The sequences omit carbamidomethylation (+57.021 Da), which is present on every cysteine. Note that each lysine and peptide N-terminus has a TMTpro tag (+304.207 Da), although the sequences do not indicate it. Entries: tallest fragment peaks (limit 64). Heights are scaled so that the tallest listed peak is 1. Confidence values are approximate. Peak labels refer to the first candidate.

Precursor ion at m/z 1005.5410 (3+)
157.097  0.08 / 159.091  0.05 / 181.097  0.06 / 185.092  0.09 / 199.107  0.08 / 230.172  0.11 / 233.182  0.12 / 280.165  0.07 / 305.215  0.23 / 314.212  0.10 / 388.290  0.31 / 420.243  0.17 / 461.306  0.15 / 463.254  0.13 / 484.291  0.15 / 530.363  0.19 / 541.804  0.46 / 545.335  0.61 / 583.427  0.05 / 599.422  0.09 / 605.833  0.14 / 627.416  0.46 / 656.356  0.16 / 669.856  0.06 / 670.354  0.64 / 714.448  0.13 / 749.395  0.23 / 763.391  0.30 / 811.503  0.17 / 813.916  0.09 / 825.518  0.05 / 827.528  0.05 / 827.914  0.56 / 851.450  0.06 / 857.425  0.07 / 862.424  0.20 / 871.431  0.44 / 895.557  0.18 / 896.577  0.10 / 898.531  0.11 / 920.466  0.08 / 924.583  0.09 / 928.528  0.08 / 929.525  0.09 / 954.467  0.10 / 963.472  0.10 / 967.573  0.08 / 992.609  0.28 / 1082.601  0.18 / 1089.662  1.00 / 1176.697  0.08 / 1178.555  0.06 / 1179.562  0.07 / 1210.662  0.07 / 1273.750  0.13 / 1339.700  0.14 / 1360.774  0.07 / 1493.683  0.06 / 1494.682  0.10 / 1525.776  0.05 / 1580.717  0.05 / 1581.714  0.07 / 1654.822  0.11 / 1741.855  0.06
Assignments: 463.25 (y(4)) | 895.56 (y(5)) | 992.61 (y(6)) | 1089.66 (y(7)) | 545.34 (y(7)^2) | 1176.70 (y(8)) | 1273.75 (y(9)) | 1360.77 (y(10)) | 420.24 (b(1)) | 967.57 (b(3)) | 484.29 (b(3)^2) | 1082.60 (b(4)) | 541.80 (b(4)^2) | 1210.66 (b(5)) | 605.83 (b(5)^2) | 1339.70 (b(6)) | 670.35 (b(6)^2) | 1525.78 (b(7)) | 763.39 (b(7)^2) | 1654.82 (b(8)) | 827.91 (b(8)^2) | 1741.86 (b(9)) | 871.43 (b(9)^2) | 963.47 (b(11)^2) | 862.42 (b(9)-H2O^2) | 954.47 (b(11)-H2O^2) | 157.10 (SP-CO internal) | 181.10 (PT-H2O internal) | 185.09 (SP internal) | 199.11 (PT internal) | 530.36 (PK internal) | 627.42 (PPK internal) | 714.45 (SPPK internal) | 811.50 (PSPPK internal) | 825.52 (PPKPT internal) | 827.53 (PKPTV internal) | 924.58 (PPKPTV internal) | 159.09 (immonium W) | 305.22 (cleaved tag)
Top candidate: DKDDQEWESPSPPKPTVF
Conf.: confident, 99%
PTMs: only the fixed ones | Elemental formula: C118[13C]21H211N25[15N]6O42 | Calculated monoisotopic mass: 3013.5855 Da | Bonds covered: 13 of 17 | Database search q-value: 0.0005 | Protein match: Death-associated protein 1 (DAP, P51397) | Protein's organism: Homo sapiens | Cleavage: one end was not made by the enzyme

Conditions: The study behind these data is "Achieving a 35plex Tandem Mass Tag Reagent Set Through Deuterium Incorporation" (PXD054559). Taxon: Homo sapiens. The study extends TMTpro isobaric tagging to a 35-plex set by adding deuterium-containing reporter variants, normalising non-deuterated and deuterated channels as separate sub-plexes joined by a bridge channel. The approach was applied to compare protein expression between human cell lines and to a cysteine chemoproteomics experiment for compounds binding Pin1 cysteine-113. Sample conditions: material: cells. Digestion was done with trypsin. The fragments were produced by HCD.